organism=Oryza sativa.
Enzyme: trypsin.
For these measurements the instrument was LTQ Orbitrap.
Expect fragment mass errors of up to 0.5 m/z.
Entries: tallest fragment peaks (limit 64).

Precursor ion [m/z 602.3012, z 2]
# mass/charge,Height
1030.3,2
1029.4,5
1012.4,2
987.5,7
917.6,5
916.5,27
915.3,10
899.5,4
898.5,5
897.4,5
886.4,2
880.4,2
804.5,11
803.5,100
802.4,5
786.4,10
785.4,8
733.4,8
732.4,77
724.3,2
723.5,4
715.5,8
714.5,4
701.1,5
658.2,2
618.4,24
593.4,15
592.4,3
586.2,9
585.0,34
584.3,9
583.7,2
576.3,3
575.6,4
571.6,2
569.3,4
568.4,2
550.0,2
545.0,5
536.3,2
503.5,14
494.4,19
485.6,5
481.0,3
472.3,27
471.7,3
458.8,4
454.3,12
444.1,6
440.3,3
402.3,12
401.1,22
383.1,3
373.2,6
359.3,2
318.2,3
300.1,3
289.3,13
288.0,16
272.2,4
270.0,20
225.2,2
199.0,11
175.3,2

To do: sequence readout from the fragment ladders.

The precursor at m/z 602.3012 with charge 2+ has a neutral mass of 1202.588 Da.

y series (read from the C-terminus; start 19.018, water plus a proton):
y1 175.3: +156.3 = R
y2 289.3: +114.0 = N
y4 503.5: +214.2 = perhaps D + V, or L/I + T (order unknown)
y5 618.4: +114.9 = D
y6 732.4: +114.0 = N
y7 803.5: +71.1 = A
y8 916.5: +113.0 = L/I
y9 987.5: +71.0 = A
Spacing between the final y ion and MH+: 216.1 = perhaps D + T, or E + S (order unknown)

Start at 1.007 (a proton) and follow the b series from the N-terminus:
b? 288.0: +287.0 = perhaps M + R, or T + W (order unknown)
b? 401.1: +113.1 = L/I
b? 472.3: +71.2 = A
b? 802.4: +330.1 = an open gap
b? 915.3: +112.9 = L/I
b? 1029.4: +114.1 = N
From: last b ion; to: whole peptide (MH+ - H2O); difference: 156.2 = R

Given the precursor mass, the b ion at 802.4 and the y ion at 503.5 break bonds that are 101.3 apart: T

Reading, N- to C-terminus: <gap 216.1>ALANDTLNR (unresolved stretches are given as masses). I and L are not distinguished.

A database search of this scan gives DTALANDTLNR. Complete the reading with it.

- DT: calculated 216.075, observed 216.1
The peptide's calculated mass is 1202.589 Da.

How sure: firm
What each peak is:
ion	m/z
y1	175.3
y2	289.3
y4	503.5
y5	618.4
y6	732.4
y7	803.5
y8	916.5
y8^2	458.8
y9	987.5
y9^2	494.4
y10^2	545.0
b3	288.0
b4	401.1
b5	472.3
b8	802.4
b9	915.3
b10	1029.4
y2-17	272.2
y6-18	714.5
y6-17	715.5
y7-17	786.4
b2-18	199.0
b3-18	270.0
b4-18	383.1
b5-18	454.3
b6-18	568.4
b6-17	569.3
b9-18	897.4
b10-17	1012.4
a4	373.2
b8-17 or y7-18	785.4
p-18^2	593.4
y6 iso1	733.4
y7 iso1	804.5
y8 iso1	917.6
b10 iso1	1030.3